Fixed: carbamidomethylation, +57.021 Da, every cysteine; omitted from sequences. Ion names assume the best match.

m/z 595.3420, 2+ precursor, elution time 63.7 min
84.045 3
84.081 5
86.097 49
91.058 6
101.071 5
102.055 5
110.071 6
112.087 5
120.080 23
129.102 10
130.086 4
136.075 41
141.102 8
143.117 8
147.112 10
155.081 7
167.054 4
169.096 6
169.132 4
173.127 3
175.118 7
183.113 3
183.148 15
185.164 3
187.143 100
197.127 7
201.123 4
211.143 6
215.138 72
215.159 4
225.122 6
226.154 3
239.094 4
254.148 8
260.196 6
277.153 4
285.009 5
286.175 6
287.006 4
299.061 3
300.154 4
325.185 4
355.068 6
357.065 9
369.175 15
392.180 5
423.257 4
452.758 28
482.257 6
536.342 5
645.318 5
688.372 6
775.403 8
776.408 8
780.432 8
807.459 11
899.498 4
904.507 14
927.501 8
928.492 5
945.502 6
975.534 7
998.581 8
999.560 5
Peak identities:
| m/z | ion |
|---|---|
| 147.112 | y1 +K |
| 260.196 | y2 +L |
| 423.257 | y3 +Y |
| 536.342 | y4 +L |
| 807.459 | y7 +GVD |
| 904.507 | y8 +P |
| 452.758 | y8^2 |
| 215.138 | b2 +TI |
| 286.175 | b3 +A |
| 129.102 | y1-H2O |
| 130.086 | y1-NH3 |
| 197.127 | b2-H2O |
| 187.143 | a2 |
| 141.102 | AP-CO internal |
| 155.081 | PG internal |
| 169.096 | AP internal |
| 254.148 | PGV internal |
| 277.153 | LY internal |
| 325.185 | APGV internal |
| 369.175 | PGVD internal |
| 392.180 | DLY internal |
| 482.257 | PGVDL internal |
| 645.318 | PGVDLY internal |
| 84.081 | imm. K-NH3 |
| 86.097 | imm. L/I |
| 136.075 | imm. Y |
Putative peptide: TIAPGVDLYLK
Conf.: firm, 99%
Calculated monoisotopic mass: 1188.6754 Da
Error: -5.0 ppm
Backbone bonds with an ion: 7 of 10
Species: Nitrospira moscoviensis
Residues whose order the peaks leave open: T1-I2, G5-D7

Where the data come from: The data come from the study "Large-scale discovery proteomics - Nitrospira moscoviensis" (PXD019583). Origin (species): Nitrospira moscoviensis. Sample details: run type: fraction series; strain: M-1; genome: NZ_CP011801.1; material: cells; medium: NOB mineral salts medium with nitrite; setting: membrane bioreactor, steady state; extract: soluble protein fraction, high pH reversed-phase fractionated; fraction: high pH fraction 5. Protein cleavage by trypsin. Data were collected on Q Exactive.